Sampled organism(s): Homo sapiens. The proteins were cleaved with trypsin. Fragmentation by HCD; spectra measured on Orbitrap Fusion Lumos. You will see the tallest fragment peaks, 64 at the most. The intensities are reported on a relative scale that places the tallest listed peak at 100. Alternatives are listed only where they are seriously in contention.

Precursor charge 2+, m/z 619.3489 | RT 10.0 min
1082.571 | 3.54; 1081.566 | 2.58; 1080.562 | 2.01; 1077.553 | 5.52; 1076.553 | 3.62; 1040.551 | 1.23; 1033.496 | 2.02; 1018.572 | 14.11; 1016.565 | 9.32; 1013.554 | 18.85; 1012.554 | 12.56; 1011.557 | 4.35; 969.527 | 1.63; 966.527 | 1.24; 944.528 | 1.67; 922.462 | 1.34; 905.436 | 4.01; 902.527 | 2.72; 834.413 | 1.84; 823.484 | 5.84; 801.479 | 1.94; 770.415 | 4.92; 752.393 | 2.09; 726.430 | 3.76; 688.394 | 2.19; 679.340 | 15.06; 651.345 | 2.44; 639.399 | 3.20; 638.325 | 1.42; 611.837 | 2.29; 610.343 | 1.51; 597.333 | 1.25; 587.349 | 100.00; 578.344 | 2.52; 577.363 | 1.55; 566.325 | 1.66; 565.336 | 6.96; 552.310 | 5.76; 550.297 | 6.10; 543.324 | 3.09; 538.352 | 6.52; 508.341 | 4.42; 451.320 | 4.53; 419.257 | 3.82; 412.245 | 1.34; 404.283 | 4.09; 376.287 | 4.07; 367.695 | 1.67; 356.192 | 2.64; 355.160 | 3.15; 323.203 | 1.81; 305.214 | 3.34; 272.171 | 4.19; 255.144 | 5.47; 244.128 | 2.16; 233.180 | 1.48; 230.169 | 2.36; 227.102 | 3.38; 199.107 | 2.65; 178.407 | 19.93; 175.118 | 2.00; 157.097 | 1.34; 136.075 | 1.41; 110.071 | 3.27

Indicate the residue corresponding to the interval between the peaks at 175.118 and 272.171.
They sit 97.053 apart, and that matches proline (P) (residue mass 97.053).

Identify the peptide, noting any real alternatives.
(+304.21)-VGGSM(+15.99)LTPR (prob. 99%)

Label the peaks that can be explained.
y1 175.118; y2-NH3 255.144; y2 272.171; whole tag 305.214; y3-NH3 356.192; a1 376.287; b1 404.283; b4-H2O 587.349; prec-H2O^2 610.343; b5-CH4SO 688.394; b5 752.393; y8-CH4SO 770.415; b6-CH4SO 801.479; y8 834.413; b7-CH4SO 902.527; b7 966.527

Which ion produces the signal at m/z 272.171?
The signal at m/z 272.171 is annotated y2: the last 2 residues (PR), charge 1+.